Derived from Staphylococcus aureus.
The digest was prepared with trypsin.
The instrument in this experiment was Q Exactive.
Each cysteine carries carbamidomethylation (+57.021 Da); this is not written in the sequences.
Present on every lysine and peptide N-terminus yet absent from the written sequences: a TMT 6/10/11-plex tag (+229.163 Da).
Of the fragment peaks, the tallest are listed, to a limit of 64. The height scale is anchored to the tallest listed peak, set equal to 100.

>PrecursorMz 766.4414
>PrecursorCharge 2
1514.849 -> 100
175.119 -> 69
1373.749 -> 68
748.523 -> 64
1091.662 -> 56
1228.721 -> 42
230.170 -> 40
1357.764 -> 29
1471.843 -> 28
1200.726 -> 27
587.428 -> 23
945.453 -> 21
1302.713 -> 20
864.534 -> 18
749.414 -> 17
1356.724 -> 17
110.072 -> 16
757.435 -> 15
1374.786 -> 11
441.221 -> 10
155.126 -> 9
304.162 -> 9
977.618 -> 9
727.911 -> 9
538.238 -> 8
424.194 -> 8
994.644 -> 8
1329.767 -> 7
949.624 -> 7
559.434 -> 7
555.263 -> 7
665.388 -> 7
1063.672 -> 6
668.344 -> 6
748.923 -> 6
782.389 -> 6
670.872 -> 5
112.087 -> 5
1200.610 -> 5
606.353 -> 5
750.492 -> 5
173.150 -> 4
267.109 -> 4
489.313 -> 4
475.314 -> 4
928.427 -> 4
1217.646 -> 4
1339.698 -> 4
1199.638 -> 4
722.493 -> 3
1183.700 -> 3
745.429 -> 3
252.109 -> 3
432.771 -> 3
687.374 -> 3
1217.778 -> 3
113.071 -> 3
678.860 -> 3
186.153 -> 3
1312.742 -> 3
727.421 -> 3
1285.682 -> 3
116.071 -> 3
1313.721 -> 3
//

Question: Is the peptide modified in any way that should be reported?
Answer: No, none to report.

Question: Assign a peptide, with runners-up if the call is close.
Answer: KYNLNHER, 99%

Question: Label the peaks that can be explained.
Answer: 175.119 y1; 304.162 y2; 441.221 y3; 555.263 y4; 668.344 y5; 782.389 y6; 945.453 y7; 587.428 b1; 750.492 b2; 864.534 b3; 977.618 b4; 489.313 b4++; 1091.662 b5; 1228.721 b6; 1357.764 b7; 424.194 y3-NH3; 538.238 y4-NH3; 928.427 y7-NH3; 606.353 b6-NH3++; 670.872 b7-NH3++; 559.434 a1; 722.493 a2; 949.624 a4; 1063.672 a5; 1200.726 a6; 1329.767 a7; 757.435 precursor-H2O++; 252.109 NH internal; 267.109 HE internal; 110.072 imm. H; 112.087 imm. R-NH3; 230.170 intact tag

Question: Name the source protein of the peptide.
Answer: Phosphate acyltransferase (plsX, P65738), residues 42 to 49.

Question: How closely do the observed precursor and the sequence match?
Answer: Theoretical m/z 766.4409; mass error +0.6 ppm.

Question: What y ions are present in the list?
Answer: y1, y2, y3, y4, y5, y6 and y7.